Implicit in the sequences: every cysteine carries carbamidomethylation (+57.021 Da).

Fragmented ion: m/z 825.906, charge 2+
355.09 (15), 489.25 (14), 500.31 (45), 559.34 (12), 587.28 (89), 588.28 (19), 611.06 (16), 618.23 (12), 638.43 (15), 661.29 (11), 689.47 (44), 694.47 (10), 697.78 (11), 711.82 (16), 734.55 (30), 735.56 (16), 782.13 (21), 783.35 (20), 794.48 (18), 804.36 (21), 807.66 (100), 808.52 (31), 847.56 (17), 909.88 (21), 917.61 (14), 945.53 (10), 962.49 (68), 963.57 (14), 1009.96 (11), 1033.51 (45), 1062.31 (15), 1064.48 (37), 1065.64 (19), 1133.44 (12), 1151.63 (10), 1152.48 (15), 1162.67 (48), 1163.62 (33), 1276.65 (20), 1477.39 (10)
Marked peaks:
500.31 → y4
587.28 → y5
734.55 → y6
847.56 → y7
962.49 → y8
1033.51 → y9
1162.67 → y10
638.43 → y11 2+
711.82 → y12 2+
489.25 → b4
618.23 → b5
689.47 → b6
804.36 → b7
917.61 → b8
1064.48 → b9
1151.63 → b10
945.53 → y8-NH3
1133.44 → b10-H2O
661.29 → a6
588.28 → y5 iso1
735.56 → y6 iso1
963.57 → y8 iso1
1065.64 → b9 iso1
1163.62 → y10 iso1
Proposed peptides:
1) DLFIEADLM(ox)SPLDR (99%)
Modified residues: oxidation on M9
Backbone bonds with an ion: 9 of 13
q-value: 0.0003
Protein match: Vacuolar protein sorting-associated protein 33B (VPS33B, Q9H267)
Measured neutral mass: 1649.797 Da
Stretches of unproven order: D1-L2, P11-R14

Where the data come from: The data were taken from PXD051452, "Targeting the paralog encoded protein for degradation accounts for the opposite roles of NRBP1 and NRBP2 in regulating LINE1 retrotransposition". Sample source (organism): Homo sapiens. Proteins were cut into peptides with trypsin. Fragment m/z values are accurate only to about 0.5.